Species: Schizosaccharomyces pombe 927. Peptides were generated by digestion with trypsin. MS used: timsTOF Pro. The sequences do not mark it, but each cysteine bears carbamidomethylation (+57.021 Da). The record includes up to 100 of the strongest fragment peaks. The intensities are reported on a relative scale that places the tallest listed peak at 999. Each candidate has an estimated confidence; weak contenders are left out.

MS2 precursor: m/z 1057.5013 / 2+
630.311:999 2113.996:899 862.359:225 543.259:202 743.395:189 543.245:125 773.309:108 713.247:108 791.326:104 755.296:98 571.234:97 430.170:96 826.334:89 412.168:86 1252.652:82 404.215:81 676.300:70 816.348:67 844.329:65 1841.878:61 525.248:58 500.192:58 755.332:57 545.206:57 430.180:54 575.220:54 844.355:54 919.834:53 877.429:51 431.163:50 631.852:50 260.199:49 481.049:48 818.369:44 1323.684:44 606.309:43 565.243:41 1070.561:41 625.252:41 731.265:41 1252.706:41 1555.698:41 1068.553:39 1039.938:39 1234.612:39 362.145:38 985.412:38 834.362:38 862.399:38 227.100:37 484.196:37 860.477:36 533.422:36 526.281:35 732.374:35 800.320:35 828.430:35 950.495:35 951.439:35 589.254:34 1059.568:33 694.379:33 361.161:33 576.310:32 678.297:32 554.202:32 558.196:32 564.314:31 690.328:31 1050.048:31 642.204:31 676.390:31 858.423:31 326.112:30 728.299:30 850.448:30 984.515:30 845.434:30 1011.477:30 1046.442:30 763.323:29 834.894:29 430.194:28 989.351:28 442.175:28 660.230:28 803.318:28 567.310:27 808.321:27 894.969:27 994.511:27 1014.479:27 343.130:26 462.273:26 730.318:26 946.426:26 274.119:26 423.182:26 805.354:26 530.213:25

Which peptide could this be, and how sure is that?
SWSSIDDAPSPLDIPEEQK (almost certain, 99%)

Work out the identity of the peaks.
- 404.215: y3+
- 630.311: y5+
- 743.395: y6+
- 858.423: y7+
- 1068.553: y9+
- 1252.652: y11+
- 1323.684: y12+
- 877.429: y16++
- 274.119: b2+
- 676.300: b6+
- 791.326: b7+
- 862.359: b8+
- 1046.442: b10+
- 430.170: b4-H2O+
- 543.259: b5-H2O+
- 773.309: b7-H2O+
- 844.355: b8-H2O+
- 763.323: a7+
- 834.362: a8+
- 2113.996: parent+

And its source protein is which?
Probable importin c550.11 (SPCC550.11, O59809), residues 66 to 84.

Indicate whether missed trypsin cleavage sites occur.
None.

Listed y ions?
y3, y5, y6, y7, y9, y11, y12 and y16.